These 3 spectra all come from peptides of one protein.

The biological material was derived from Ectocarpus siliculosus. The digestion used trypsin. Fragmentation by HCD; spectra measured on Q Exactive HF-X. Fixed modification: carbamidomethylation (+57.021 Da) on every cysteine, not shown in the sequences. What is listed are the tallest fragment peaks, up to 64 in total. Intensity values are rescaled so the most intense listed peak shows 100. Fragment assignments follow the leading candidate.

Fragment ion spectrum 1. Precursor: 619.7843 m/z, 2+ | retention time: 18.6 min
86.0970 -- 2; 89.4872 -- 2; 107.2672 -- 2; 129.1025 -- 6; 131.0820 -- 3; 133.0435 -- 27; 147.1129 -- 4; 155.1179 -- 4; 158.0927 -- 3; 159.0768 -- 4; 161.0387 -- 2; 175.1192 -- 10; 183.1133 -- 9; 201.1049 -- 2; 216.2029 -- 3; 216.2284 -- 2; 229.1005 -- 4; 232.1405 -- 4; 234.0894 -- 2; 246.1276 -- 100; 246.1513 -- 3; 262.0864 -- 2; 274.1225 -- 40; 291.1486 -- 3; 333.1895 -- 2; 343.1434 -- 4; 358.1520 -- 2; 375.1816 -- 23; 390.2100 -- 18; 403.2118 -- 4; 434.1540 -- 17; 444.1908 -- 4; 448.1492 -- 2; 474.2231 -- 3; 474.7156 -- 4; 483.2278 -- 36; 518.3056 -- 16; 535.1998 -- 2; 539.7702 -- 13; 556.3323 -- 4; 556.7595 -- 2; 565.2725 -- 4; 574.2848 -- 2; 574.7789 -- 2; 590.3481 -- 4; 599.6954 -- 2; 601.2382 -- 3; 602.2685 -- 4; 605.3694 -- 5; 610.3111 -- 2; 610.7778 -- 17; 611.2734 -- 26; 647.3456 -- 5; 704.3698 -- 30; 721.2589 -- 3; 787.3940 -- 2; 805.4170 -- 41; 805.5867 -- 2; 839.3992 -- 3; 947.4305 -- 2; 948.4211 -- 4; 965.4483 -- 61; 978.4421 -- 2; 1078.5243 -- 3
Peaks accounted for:
175.1192 y1
232.1405 y2
333.1895 y3
390.2100 y4
518.3056 y5
647.3456 y6
704.3698 y7
805.4170 y8
403.2118 y8^2
965.4483 y9
483.2278 y9^2
1078.5243 y10
539.7702 y10^2
274.1225 b2
434.1540 b3
535.1998 b4
721.2589 b6
158.0927 y1-17
947.4305 y9-18
948.4211 y9-17
474.2231 y9-18^2
474.7156 y9-17^2
133.0435 a1
246.1276 a2
610.7778 parent-18^2
611.2734 parent-17^2
131.0820 TG-28 internal
159.0768 TG internal
234.0894 CT-28 internal
262.0864 CT internal
448.1492 CTGE internal
86.0970 immonium L/I
Interpretation: CLCTGEKGTGR [secure, 99%]

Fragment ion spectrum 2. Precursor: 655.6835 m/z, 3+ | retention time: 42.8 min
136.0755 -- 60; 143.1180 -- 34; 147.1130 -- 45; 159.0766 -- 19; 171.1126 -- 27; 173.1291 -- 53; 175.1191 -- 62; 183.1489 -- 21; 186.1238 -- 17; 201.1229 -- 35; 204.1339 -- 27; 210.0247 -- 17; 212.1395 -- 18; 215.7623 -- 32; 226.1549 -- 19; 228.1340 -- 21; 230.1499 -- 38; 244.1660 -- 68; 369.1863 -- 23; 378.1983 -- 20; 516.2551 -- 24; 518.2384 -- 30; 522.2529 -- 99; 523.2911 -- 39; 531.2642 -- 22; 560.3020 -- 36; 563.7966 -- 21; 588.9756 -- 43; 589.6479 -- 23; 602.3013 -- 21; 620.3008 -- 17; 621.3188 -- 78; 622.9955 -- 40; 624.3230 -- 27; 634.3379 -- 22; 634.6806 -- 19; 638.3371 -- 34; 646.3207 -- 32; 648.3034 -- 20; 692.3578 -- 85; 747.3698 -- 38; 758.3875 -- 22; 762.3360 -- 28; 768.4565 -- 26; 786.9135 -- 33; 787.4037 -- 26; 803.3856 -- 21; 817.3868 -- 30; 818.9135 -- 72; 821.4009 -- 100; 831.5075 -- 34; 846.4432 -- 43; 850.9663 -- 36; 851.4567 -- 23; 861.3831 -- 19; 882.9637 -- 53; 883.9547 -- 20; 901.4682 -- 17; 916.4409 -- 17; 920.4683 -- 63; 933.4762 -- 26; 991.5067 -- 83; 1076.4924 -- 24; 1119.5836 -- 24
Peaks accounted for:
147.1130 y1
204.1339 y2
378.1983 y4
522.2529 y6
621.3188 y7
692.3578 y8
821.4009 y9
920.4683 y10
991.5067 y11
560.3020 y12^2
818.9135 y17^2
882.9637 y18^2
588.9756 y18^3
933.4762 y19^2
201.1229 b2
648.3034 b6
747.3698 b7
846.4432 b8
523.2911 b10^2
186.1238 y2-18
803.3856 y9-18
786.9135 y17-64^2
850.9663 y18-64^2
516.2551 b5-17
173.1291 a2
143.1180 AV-28 internal
171.1126 AV internal
212.1395 TK-18 internal
228.1340 AVG internal
230.1499 TK internal
Interpretation: VTKGM(ox)DVVKAVEAVGSSSGK [secure, 99%]

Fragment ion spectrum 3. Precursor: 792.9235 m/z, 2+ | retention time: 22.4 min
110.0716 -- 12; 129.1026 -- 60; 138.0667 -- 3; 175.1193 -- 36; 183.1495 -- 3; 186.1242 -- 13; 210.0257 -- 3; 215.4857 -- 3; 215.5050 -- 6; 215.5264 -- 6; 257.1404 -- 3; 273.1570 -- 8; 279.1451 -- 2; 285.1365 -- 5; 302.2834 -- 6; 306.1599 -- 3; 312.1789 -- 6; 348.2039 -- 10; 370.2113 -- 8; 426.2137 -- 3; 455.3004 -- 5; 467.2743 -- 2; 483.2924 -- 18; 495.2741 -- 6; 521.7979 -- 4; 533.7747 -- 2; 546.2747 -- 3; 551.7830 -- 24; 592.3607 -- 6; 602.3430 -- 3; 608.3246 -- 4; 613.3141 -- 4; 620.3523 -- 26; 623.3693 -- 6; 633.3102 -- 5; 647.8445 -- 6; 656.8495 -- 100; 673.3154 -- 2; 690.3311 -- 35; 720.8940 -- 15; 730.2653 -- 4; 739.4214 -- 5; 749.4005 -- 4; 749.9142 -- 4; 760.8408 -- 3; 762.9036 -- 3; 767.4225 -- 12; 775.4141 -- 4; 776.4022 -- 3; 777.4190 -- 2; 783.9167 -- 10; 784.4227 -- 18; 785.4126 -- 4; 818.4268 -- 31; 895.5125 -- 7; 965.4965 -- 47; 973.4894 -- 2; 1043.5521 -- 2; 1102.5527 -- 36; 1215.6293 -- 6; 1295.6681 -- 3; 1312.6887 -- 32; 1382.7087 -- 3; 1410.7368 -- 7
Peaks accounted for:
175.1193 y1
312.1789 y2
546.2747 y4
633.3102 y5
690.3311 y6
818.4268 y7
965.4965 y8
1102.5527 y9
551.7830 y9^2
1215.6293 y10
608.3246 y10^2
1312.6887 y11
656.8495 y11^2
720.8940 y12^2
749.4005 y13^2
273.1570 b3
370.2113 b4
483.2924 b5
620.3523 b6
767.4225 b7
895.5125 b8
1410.7368 b13
673.3154 y6-17
1295.6681 y11-17
647.8445 y11-18^2
602.3430 b6-18
455.3004 a5
592.3607 a6
739.4214 a7
783.9167 parent-18^2
784.4227 parent-17^2
186.1242 GK internal
257.1404 HF-28 internal
285.1365 HF internal
348.2039 PLH internal
495.2741 PLHF internal
623.3693 PLHFK internal
110.0716 immonium H
Interpretation: SGKPLHFKGSSFHR [secure, 99%]

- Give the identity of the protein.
  Peptidyl-prolyl cis-trans isomerase (Esi_0014_0052, D8LET8).

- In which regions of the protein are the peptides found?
  CLCTGEKGTGR (38-48), SGKPLHFKGSSFHR (49-62), VTKGMDVVKAVEAVGSSSGK (139-158).

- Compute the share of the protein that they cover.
  The peptides include 45 of the 172 residues of the protein (26%).